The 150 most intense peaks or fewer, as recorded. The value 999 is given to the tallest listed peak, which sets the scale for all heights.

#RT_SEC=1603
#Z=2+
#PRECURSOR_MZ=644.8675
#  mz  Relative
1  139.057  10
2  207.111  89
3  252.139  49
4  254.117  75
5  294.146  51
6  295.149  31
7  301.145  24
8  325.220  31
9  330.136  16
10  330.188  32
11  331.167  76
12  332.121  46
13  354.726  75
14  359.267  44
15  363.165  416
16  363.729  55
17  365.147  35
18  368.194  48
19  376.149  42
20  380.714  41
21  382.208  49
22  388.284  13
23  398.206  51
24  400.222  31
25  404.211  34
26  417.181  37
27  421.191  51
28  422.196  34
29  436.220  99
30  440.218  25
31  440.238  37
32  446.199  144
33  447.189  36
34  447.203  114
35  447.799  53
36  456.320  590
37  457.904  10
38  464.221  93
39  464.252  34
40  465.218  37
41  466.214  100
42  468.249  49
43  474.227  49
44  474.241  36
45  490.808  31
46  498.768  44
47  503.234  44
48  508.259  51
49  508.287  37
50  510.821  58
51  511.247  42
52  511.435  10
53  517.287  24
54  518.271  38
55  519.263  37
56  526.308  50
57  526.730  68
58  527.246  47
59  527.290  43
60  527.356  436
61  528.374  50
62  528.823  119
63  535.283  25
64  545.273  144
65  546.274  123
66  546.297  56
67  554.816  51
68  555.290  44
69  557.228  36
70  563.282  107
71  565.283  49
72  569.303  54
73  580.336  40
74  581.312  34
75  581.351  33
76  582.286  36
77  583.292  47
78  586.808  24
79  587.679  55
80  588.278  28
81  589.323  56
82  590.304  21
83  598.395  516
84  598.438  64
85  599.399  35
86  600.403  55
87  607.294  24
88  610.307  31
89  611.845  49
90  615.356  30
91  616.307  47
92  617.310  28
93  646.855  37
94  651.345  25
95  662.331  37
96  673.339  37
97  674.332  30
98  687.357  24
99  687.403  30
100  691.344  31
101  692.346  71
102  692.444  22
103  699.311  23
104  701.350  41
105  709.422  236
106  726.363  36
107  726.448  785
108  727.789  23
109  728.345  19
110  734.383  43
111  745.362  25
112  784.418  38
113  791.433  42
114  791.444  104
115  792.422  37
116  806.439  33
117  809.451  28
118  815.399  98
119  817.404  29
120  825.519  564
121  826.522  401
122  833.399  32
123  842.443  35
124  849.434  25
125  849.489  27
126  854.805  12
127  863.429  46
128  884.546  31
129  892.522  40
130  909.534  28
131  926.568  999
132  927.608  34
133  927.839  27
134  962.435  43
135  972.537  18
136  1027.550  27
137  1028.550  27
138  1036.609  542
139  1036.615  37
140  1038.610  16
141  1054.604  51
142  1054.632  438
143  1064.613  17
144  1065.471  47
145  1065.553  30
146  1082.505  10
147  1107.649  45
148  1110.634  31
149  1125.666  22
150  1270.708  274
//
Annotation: a2 (207.111); y3 (359.267); b3 (363.165); y7^2 (363.729); internal QAAP (368.194); internal AQTV (400.222); a4 (436.220); b4-H2O (446.199); b4-NH3 (447.189); y4 (456.320); b4 (464.221); y5 (527.356); b5-H2O (545.273); y11-NH3^2 (554.816); b5 (563.282); y6 (598.395); y6 13C (599.399); b6-H2O (673.339); b6 (691.344); y7-NH3 (709.422); y7 (726.448); b7-NH3 (745.362); b8-H2O (815.399); y8 (825.519); y8 13C (826.522); b8 (833.399); y9-NH3 (909.534); y9 (926.568); y10-H2O (1036.615); y10 (1054.632); y11-H2O (1107.649); y11 (1125.666)
Best match: YAQTVQAAPLVK (0.99)
Calculated monoisotopic mass: 1287.7187 Da | Matched intensity: 55% | Bond coverage: 9 of 11 | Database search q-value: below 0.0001 | Organism: Caulobacter vibrioides | Order not shown by the fragments: L10-K12

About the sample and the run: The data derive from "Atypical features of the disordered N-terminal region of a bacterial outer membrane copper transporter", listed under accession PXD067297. Material from Caulobacter vibrioides NA1000 was analysed. Digestion enzyme: trypsin. The measurements were made on timsTOF Pro.